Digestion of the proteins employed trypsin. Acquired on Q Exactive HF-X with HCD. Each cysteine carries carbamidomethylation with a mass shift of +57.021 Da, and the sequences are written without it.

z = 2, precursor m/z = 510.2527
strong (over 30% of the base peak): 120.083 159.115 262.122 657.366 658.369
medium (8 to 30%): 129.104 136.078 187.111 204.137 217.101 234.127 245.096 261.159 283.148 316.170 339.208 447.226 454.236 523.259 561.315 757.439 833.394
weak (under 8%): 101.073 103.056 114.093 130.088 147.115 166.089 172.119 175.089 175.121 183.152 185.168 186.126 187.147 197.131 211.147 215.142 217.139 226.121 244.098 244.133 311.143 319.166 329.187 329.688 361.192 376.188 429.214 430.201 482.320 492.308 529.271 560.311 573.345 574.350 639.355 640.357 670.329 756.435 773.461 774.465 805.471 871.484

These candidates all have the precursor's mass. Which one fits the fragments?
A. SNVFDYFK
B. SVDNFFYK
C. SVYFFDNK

The peptide is SVYFFDNK (C). Matches among the b and y ions: 1 for A, 3 for B and 7 for C.

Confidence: 99%
Peak identities: {"120.083": "imm. F", "129.104": "y1-H2O+", "130.088": "y1-NH3+", "136.078": "imm. Y", "147.115": "y1+", "159.115": "a2+", "187.111": "b2+", "244.133": "y2-NH3+", "261.159": "y2+", "376.188": "y3+", "523.259": "y4+", "670.329": "y5+", "833.394": "y6+"}